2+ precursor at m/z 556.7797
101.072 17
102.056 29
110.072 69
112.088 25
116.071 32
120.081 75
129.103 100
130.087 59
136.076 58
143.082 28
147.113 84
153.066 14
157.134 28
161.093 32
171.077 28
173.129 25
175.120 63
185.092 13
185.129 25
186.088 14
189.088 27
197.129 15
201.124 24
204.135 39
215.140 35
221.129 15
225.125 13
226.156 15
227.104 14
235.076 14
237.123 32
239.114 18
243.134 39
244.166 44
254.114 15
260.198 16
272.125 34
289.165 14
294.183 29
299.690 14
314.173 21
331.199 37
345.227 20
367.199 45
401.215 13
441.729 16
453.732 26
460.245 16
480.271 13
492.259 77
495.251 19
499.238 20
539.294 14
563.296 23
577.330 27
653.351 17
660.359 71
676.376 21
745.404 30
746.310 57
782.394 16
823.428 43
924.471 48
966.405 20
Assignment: STTYSLESPK
Confidence in the match: 99%
PTMs: none
Matched intensity: 39%
Backbone bonds with an ion: 7 of 9
Residues the ladder does not order: S1-T2, S5-L6
Peaks accounted for:
y1 147.113
y2 244.166
y3 331.199
y4 460.245
y6 660.359
y7 823.428
y8 924.471
b2 189.088
y1-H2O 129.103
y1-NH3 130.087
y2-H2O 226.156
y3-NH3 314.173
y8-H2O++ 453.732
b2-H2O 171.077
b3-H2O 272.125
a2 161.093
Imm-E 102.056
Imm-Y 136.076

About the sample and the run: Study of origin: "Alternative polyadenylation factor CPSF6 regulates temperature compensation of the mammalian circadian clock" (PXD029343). The sample under study is from Homo sapiens. Sample details: strain: U-2 OS; material: cells. Proteolysis: trypsin. These are HCD spectra acquired on Q Exactive HF.